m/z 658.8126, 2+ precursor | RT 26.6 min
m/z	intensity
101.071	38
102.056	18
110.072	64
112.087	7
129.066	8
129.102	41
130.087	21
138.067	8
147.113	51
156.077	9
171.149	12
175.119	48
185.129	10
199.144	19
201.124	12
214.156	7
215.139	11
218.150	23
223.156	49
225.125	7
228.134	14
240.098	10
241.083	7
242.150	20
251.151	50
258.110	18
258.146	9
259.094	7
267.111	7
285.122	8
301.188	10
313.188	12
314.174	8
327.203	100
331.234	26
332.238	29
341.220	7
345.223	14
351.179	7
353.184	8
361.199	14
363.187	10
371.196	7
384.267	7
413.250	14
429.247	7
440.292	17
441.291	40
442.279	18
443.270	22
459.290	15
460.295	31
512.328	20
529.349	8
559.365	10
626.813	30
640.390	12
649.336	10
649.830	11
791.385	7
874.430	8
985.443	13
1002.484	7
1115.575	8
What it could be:
* HLQM[Oxidation]GLEESEK	0.90
Modified residues: oxidation on M4 | Calculated mass: 1315.6078 Da | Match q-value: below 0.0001 | Taxon: Caenorhabditis elegans | Observed mass: 1315.611 Da
Fragment ions:
147.113	y1+
363.187	y3+
791.385	y7+
251.151	b2+
129.102	y1-H2O+
130.087	y1-NH3+
258.146	y2-H2O+
361.199	b3-H2O+
223.156	a2+
626.813	precursor-CH4SO++
101.071	imm. Q
102.056	imm. E
110.072	imm. H

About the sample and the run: The study covers Caenorhabditis elegans and Homo sapiens. The proteins had been digested by trypsin. Spectra were recorded on Q Exactive HF using HCD fragmentation.